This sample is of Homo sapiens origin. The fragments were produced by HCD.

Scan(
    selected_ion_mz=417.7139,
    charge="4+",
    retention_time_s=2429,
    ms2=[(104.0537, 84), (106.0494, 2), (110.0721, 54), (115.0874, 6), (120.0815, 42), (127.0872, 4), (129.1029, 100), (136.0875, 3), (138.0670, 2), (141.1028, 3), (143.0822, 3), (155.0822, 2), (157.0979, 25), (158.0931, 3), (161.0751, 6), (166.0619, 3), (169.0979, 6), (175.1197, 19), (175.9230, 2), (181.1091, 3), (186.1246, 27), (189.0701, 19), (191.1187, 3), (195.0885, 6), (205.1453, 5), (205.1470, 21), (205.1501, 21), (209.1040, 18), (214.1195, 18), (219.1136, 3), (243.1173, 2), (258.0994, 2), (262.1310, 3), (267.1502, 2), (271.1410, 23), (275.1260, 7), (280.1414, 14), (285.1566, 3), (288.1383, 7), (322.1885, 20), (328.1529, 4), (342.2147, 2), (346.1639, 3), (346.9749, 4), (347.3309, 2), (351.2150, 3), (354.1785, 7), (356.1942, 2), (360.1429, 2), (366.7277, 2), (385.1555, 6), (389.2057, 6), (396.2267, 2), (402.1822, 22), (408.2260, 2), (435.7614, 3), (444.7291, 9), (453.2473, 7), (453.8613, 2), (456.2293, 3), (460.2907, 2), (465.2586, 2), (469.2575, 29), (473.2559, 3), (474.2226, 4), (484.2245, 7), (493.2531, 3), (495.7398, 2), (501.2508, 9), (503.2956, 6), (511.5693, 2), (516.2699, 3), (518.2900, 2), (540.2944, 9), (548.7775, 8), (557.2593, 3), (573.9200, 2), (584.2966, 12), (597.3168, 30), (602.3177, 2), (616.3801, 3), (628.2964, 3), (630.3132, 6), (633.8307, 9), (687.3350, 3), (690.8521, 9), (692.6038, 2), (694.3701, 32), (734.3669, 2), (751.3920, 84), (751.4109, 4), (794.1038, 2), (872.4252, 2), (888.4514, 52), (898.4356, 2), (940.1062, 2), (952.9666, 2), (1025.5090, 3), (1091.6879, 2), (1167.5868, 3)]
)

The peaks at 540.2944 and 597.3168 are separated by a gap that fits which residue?
The residue mass of glycine (G) is 57.0215, which matches the gap of 57.0224.

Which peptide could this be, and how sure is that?
* MGVNVAAHHGPGAFFR - near certain

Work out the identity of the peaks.
104.0537 is immonium M, 110.0721 is immonium H, 115.0874 is internal AA-CO, 120.0815 is immonium F, 127.0872 is internal GP-CO, 129.1029 is internal GV-CO, 143.0822 is internal AA, 155.0822 is internal GP, 157.0979 is internal GV, 158.0931 is y1-NH3, 161.0751 is a2, 175.1197 is y1, 181.1091 is internal AH-CO, 186.1246 is internal VN-CO, 189.0701 is b2, 191.1187 is internal AF-CO, 195.0885 is internal HG, 209.1040 is internal AH, 214.1195 is internal VN, 219.1136 is internal AF, 271.1410 is internal GVN, 275.1260 is internal HH, 280.1414 is internal AAH, 285.1566 is internal NVA, 288.1383 is b3, 322.1885 is y2, 346.1639 is internal AHH, 356.1942 is internal NVAA, 385.1555 is b4-NH3, 402.1822 is b4, 444.7291 is y8^2+, 469.2575 is y3, 473.2559 is a5, 484.2245 is b5-NH3, 501.2508 is b5, 540.2944 is y4, 548.7775 is y10^2+, 584.2966 is y11^2+, 597.3168 is y5, 633.8307 is y12^2+, 690.8521 is y13^2+, 694.3701 is y6, 734.3669 is y7-NH3, 751.3920 is y7, 888.4514 is y8, 1025.5090 is y9, 1167.5868 is y11

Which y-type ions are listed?
y1, y2, y3, y4, y5, y6, y7, y8, y9, y10, y11, y12 and y13.